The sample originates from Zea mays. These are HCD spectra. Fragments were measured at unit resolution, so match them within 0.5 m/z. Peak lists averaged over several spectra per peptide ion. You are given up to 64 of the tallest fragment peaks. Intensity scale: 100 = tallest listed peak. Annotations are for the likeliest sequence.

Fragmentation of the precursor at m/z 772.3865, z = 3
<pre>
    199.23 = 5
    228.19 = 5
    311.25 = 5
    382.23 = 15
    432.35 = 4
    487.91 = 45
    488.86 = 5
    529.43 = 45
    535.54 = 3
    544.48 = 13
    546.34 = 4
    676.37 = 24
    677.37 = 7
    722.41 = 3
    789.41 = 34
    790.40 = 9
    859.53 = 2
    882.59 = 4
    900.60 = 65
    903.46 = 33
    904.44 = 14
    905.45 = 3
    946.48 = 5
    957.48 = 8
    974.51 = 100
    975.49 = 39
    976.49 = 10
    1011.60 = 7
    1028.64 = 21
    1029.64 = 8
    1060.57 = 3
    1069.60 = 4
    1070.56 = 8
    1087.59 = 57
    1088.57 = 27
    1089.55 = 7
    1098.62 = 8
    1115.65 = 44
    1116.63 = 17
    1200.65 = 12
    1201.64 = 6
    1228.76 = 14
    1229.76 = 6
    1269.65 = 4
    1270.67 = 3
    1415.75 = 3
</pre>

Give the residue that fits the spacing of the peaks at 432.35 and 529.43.
The gap comes to 97.08. The residue that fits is proline (P), residue mass 97.05.

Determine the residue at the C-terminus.
Arginine (R)

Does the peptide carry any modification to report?
No, there is none to report.

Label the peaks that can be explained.
974.51 b8
900.60 y9
1087.59 b9
529.43 y5
487.91 b8(2+)
1115.65 y11
975.49 b8 isotope
789.41 b6
903.46 b7
1088.57 b9 isotope
676.37 b5
1028.64 y10
1116.63 y11 isotope
382.23 b3
1228.76 y12
904.44 b7 isotope
544.48 b9(2+)
1200.65 b10
790.40 b6 isotope
1098.62 y11-NH3
1029.64 y10 isotope
1070.56 b9-NH3
957.48 b8-NH3
677.37 b5 isotope
1011.60 y10-NH3
1201.64 b10 isotope
1229.76 y12 isotope
946.48 a8
1269.65 b11-H2O
882.59 y9-H2O
432.35 y4
1069.60 b9-H2O
1415.75 b12

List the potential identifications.
DHEYMLNALLSQLGSNPASVR
Probability: 99%

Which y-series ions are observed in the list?
y4, y5, y9, y10, y11 and y12.